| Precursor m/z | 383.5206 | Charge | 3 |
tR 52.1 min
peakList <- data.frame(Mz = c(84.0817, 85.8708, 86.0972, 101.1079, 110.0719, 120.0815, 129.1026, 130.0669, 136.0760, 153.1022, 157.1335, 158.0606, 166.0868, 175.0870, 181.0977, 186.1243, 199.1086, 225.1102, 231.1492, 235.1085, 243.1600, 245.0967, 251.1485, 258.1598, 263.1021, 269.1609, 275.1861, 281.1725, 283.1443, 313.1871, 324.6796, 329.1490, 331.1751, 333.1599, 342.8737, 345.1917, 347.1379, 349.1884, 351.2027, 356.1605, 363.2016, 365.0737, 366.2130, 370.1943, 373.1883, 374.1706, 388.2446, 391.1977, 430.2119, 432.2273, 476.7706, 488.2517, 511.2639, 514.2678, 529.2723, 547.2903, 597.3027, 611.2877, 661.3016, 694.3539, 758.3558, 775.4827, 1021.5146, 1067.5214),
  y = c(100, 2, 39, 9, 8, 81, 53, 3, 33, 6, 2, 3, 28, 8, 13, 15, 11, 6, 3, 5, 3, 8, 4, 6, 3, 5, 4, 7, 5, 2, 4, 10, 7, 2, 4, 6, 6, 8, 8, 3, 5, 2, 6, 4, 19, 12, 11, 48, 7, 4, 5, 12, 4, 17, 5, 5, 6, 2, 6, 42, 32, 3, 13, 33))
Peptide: KFDPM(ox)GKYF, almost certain, 99%
Modifications: oxidation on M5 | Formula: C55H77N11O14S | Monoisotopic mass: 1147.5372 Da | Precursor error: +2.4 ppm | Matched intensity: 58% | Taxon: Homo sapiens | Order not shown by the fragments: K1-D3, G6-K7
Matched peaks: imm K-NH3 at 84.0817 | a1 at 101.1079 | imm F at 120.0815 | imm Y at 136.0760 | y1 at 166.0868 | b2-H2O at 258.1598 | y2 at 329.1490 | internal M(ox)GK at 333.1599 | internal GKY at 349.1884 | a3 at 363.2016 | b3-H2O at 373.1883 | b3-NH3 at 374.1706 | b3 at 391.1977 | internal PM(ox)GK at 430.2119 | b4 at 488.2517 | y4 at 514.2678 | y5-CH4SO at 597.3027 | y5 at 661.3016 | y6-CH4SO at 694.3539 | y6 at 758.3558

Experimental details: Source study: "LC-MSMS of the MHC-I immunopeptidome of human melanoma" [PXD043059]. Taxonomy: Homo sapiens. Sample conditions: extract: MHC class I immunoprecipitated peptides. Keep in mind that nobody digested this sample with a protease before measuring it. The instrument in this experiment was orbitrap.